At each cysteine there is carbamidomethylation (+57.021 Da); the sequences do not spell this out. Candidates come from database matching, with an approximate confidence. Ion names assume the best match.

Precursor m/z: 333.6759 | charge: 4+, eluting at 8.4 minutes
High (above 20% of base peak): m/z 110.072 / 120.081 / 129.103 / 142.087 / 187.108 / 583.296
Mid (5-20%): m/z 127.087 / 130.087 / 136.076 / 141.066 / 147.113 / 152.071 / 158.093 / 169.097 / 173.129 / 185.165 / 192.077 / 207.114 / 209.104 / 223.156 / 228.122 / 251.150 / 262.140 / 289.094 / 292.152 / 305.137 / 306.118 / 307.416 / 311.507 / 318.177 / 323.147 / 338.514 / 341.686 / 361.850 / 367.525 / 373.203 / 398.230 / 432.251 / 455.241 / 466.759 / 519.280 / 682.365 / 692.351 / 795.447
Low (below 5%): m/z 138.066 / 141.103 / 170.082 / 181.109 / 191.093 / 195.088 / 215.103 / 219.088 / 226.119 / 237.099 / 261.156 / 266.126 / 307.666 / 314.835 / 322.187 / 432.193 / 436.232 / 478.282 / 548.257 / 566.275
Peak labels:
147.113 → y1 +K
261.156 → y2 +N
318.177 → y3 +G
455.241 → y4 +H
228.122 → y4(2+)
583.296 → y6 +GA
292.152 → y6(2+)
682.365 → y7 +V
341.686 → y7(2+)
795.447 → y8 +I
398.230 → y8(2+)
466.759 → y9(2+) +H
311.507 → y9(3+)
373.203 → y11(3+) +NA
215.103 → b2 +DV
129.103 → y1-18
130.087 → y1-17
566.275 → y6-17
187.108 → a2
181.109 → internal-AH-28
195.088 → internal-HG
209.104 → internal-AH
223.156 → internal-HI-28
251.150 → internal-HI
266.126 → internal-GAH
322.187 → internal-AHI
323.147 → internal-NAH
436.232 → internal-NAHI
110.072 → H immonium
Best candidate: DVNAHIVGAHGNK
Est. probability: 0.99
Runners-up: none
PTMs: none
Formula: C56H90N20O18
Monoisotopic mass: 1330.6742 Da
Error: +0.2 ppm
Intensity explained: 62%
Source protein: L-lactate dehydrogenase (PF3D7_1324900, Q76NM3)
Position in protein: 173-185
Taxon: Plasmodium falciparum
Order not shown by the fragments: D1-V2, N3-A4, G8-A9

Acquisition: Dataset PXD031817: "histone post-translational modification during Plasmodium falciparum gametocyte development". The sample was taken from Plasmodium falciparum 3D7. Experimental condition: strain: 3D7; material: gametocytes; extract: acid-extracted histones, in-gel digest. Peptides were produced with trypsin as the protease. Instrument = Q Exactive Plus.